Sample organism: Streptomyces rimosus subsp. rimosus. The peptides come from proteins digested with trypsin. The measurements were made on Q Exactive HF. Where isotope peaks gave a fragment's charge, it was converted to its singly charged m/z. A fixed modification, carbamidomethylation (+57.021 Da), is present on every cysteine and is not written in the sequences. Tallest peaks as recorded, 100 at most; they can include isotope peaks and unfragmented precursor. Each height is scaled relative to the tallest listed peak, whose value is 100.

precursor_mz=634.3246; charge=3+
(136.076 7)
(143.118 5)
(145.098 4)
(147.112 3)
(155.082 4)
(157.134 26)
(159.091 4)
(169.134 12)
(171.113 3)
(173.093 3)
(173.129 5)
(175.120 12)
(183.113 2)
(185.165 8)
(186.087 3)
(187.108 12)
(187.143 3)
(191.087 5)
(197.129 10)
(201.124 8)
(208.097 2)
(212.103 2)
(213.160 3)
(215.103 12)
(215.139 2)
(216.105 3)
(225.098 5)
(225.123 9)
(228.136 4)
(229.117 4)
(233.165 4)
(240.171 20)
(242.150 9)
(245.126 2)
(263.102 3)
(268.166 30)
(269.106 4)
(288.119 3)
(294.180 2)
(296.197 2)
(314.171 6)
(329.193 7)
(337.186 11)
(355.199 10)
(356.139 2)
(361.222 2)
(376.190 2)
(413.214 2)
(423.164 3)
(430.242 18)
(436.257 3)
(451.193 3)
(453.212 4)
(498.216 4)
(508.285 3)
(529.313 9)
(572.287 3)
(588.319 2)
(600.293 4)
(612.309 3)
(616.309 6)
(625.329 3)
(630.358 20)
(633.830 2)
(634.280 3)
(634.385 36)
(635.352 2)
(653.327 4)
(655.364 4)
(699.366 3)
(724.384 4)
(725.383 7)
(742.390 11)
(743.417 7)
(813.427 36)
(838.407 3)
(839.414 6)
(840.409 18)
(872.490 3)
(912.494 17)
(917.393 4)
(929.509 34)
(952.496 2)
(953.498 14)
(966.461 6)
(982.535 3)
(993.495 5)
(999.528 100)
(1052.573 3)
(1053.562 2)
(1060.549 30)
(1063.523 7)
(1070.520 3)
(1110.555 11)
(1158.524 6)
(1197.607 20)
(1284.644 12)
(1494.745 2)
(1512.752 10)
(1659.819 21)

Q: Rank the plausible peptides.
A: AGLFDLSHMGEITVTGPR (near certain, 99%)

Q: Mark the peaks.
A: 175.12 [y1] | 242.15 [b3] | 329.19 [y3] | 355.20 [int VTGP] | 356.14 [int SHM] | 376.19 [int LFD] | 413.21 [y4-17] | 430.24 [y4] | 453.21 [int DLSH] | 529.31 [y5] | 630.36 [y6] | 699.37 [y13^2] | 872.49 [y8] | 929.51 [y9] | 1060.55 [y10] | 1158.52 [b11] | 1197.61 [y11] | 1284.64 [y12] | 1494.75 [y14-18] | 1512.75 [y14] | 1659.82 [y15]

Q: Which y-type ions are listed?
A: y1, y3, y4, y5, y6, y8, y9, y10, y11, y12, y13, y14 and y15.

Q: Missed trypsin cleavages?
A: No, none.

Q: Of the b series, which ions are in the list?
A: b3 and b11.

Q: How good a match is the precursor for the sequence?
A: The deviation from the calculated m/z of 634.3244 is +0.4 ppm.